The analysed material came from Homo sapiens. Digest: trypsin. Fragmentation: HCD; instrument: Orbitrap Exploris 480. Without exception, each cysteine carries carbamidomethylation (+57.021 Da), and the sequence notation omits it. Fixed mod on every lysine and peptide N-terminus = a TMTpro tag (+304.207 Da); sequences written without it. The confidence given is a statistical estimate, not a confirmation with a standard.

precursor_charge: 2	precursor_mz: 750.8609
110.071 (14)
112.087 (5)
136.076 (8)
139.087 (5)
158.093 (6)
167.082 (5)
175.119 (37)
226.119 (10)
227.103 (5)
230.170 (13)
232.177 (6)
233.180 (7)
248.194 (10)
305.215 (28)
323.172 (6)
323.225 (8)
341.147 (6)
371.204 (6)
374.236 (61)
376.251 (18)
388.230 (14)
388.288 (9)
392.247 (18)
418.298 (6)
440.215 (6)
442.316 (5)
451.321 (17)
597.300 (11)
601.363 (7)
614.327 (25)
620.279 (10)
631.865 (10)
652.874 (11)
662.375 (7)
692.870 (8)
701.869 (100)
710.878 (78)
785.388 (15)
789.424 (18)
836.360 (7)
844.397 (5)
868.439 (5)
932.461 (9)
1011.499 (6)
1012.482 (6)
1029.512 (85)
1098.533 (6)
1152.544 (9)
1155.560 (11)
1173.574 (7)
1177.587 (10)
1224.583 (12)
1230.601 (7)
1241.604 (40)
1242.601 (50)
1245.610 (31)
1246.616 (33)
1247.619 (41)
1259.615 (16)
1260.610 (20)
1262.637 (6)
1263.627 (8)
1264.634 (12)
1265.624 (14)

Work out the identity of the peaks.
701.869 p-98(2+); 1029.512 y9; 175.119 y1; 305.215 tag ion; 614.327 y5; 789.424 b5-98; 785.388 y7; 388.230 y3; 597.300 y5-17; 932.461 y8; 341.147 int NPE; 1012.482 y9-17; 371.204 y3-17; 1011.499 y9-18; 158.093 y1-17; 440.215 int PENV; 112.087 immonium R-17

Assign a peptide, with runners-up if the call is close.
S(ph)PFGNPENVR (almost certain)

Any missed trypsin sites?
There are none.

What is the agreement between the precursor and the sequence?
m/z calculated: 750.8620. Resulting error: -1.5 ppm.

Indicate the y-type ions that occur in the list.
y1, y3, y5, y7, y8 and y9.

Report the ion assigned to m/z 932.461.
The m/z 932.461 peak is y8, meaning the last 8 residues (FGNPENVR), charge 1+.